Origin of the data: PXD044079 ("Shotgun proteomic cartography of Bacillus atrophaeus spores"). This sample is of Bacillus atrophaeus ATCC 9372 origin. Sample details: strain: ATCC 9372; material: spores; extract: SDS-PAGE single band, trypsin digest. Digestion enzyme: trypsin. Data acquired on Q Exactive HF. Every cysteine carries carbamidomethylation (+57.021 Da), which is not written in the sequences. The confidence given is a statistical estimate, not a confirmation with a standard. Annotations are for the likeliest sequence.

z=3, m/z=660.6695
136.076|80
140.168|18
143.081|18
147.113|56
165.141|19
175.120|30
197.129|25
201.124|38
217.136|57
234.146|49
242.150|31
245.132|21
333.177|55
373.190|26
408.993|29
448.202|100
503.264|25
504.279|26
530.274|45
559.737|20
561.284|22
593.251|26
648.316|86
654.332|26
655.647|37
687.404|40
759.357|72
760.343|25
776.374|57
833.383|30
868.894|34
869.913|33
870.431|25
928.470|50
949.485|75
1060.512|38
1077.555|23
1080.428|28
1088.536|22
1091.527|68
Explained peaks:
y1 +K 147.113
y3 +GE 333.177
y4 +N[Deamidated] 448.202
y5 +I 561.284
y6 +S 648.316
y7 +Q 776.374
y16++ 869.913
b2 +AA 143.081
b3 +V 242.150
b10 928.470
b11 +Y 1091.527
y7-NH3 759.357
internal-SI 201.124
imm. Y 136.076
Proposed sequence: AAVSGLKEGDYIQSIN[Deamidated]GEK (prob. 0.99)
Mods: deamidation on N16
Molecular formula: C85H138N22O32
Error: +1.0 ppm
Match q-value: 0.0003
From protein: Zinc metalloprotease (BATR1942_06080, A0ABN3Z993)
Taxon: Bacillus atrophaeus